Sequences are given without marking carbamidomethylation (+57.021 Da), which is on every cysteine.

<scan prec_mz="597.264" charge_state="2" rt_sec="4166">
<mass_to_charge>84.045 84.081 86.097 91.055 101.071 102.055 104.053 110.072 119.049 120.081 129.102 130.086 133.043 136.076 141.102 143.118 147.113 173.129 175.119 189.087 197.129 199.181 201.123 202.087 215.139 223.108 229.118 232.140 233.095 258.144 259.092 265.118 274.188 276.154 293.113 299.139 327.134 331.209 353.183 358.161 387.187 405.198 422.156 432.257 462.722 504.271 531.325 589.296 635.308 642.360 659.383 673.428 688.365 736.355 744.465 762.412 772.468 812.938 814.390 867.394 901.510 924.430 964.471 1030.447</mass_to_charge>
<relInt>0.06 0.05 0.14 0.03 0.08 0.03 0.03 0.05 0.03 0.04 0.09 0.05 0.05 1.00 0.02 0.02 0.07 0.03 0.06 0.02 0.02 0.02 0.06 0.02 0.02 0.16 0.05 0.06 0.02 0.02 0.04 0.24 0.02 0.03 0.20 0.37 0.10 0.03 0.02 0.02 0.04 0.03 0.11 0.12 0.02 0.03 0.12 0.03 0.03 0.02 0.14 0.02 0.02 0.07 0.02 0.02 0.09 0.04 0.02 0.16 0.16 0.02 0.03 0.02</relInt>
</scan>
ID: YYMTMVEEK
P(correct): 0.99
PTMs: none
Elemental formula: C53H80N10O17S2
Calculated mass: 1192.5144 Da
Share of listed intensity explained: 51%
Bond coverage: 7 of 8
Protein: Peptidase M3A/M3B catalytic domain-containing protein (NEMVEDRAFT_v1g178888, A7RJZ8)
Taxon: Nematostella vectensis
Observed mass: 1192.513 Da
Explained peaks: Y immonium 136.076, a2 299.139, y7 867.394, b2 327.134, y1-H2O 129.102, y1 147.113, y6 736.355, E-H2O immonium 84.045, VE-CO internal 201.123, K-NH3 immonium 84.081, y1-NH3 130.086, VE internal 229.118, y3-H2O 387.187, EE internal 259.092, y2 276.154, y3 405.198, M immonium 104.053, y5 635.308, y4 504.271, E immonium 102.055, y2-H2O 258.144, VEE internal 358.161, MT internal 233.095

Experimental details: Species of origin: Nematostella vectensis. For digestion, trypsin was used. These are HCD spectra acquired on Q Exactive.